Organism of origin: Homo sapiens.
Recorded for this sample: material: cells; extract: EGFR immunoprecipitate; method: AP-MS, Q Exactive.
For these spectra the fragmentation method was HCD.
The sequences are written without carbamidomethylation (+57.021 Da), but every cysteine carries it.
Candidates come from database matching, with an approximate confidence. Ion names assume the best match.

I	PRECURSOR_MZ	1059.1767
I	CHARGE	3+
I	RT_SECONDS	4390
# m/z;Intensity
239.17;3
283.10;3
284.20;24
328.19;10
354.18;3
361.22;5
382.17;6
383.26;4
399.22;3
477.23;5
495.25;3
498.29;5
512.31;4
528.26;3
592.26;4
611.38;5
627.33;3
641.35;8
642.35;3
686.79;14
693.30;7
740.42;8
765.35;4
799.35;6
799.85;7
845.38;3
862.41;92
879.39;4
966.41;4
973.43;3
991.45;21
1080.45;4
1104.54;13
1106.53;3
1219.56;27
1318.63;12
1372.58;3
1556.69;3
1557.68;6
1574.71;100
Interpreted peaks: 284.20 [ALV internal] | 328.19 [LVD internal] | 361.22 [y(3)] | 399.22 [ALVD internal] | 765.35 [y(7)] | 845.38 [y(8)-NH3] | 862.41 [y(8)] | 973.43 [y(9)-H2O] | 991.45 [y(9)] | 1104.54 [y(10)] | 1219.56 [y(11)] | 1318.63 [y(12)]
Candidate sequences:
#1 YYNESSSQKYVPRAALVDLEPGTMDSVR, 0.90
Modified residues: none
Formula: C138H215N37O47S
Error: -6.6 ppm
Share of listed intensity explained: 49%
Protein: Tubulin beta-6 chain (TUBB6, Q9BUF5)
Location: 50-77
Protein's organism: Homo sapiens
Neutral mass: 3174.508 Da